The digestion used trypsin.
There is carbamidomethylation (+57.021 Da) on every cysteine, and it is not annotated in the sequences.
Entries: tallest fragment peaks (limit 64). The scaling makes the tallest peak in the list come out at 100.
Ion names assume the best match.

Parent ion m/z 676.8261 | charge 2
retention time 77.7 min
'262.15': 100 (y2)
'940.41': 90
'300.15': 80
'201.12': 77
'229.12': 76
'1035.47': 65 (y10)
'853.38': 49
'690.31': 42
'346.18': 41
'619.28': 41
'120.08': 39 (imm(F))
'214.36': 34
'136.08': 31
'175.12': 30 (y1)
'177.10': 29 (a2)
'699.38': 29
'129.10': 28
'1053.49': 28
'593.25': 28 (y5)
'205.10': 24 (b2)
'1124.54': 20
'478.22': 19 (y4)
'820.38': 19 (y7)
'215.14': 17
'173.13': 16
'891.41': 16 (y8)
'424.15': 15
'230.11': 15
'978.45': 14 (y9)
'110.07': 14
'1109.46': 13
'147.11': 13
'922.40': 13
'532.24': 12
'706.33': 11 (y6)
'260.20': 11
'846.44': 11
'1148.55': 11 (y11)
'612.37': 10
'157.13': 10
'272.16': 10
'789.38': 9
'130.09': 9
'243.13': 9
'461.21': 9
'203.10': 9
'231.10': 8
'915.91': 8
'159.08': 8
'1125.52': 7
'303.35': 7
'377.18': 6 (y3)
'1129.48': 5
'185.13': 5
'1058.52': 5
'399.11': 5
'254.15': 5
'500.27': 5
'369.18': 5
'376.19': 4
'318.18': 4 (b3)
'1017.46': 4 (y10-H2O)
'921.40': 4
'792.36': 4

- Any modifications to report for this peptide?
  Yes, the peptide is modified: deamidation on N11.

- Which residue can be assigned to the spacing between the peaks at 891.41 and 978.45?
  A difference of 87.04 is observed; it matches serine (S), residue mass 87.03.

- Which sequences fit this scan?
  GFIGSANIDTN(+0.98)SR (99%)